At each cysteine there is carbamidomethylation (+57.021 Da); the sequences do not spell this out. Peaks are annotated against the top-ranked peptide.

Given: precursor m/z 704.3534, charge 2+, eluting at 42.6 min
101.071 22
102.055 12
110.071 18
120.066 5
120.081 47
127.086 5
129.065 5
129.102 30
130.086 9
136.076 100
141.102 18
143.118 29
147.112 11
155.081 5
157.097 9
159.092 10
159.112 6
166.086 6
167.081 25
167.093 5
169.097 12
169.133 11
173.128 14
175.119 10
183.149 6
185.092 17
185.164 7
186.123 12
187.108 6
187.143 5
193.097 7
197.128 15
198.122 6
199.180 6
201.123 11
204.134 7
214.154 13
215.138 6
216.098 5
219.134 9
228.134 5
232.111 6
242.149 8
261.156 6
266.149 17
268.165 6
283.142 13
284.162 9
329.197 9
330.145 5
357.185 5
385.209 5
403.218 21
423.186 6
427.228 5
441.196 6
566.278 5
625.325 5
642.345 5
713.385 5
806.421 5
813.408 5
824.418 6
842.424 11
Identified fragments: 120.07 y1 +T | 219.13 y2 +V | 403.22 y4 +PS | 566.28 y5 +Y | 242.15 b2 +QI | 642.35 b6 | 713.39 b7 +A | 842.42 b8 +E | 102.06 y1-H2O | 201.12 y2-H2O | 385.21 y4-H2O | 441.20 b4-NH3 | 625.33 b6-NH3 | 824.42 b8-H2O | 101.07 a1 | 214.15 a2 | 266.15 int(PSV-H2O) | 284.16 int(PSV) | 136.08 Y immonium
Best hit: QIDTLAAEYPSVT, high
Monoisotopic mass: 1406.6929 Da; Mass error: -0.5 ppm; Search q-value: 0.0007

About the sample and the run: Experimental condition: material: liver. The peptides come from proteins digested with trypsin. Fragmented using HCD.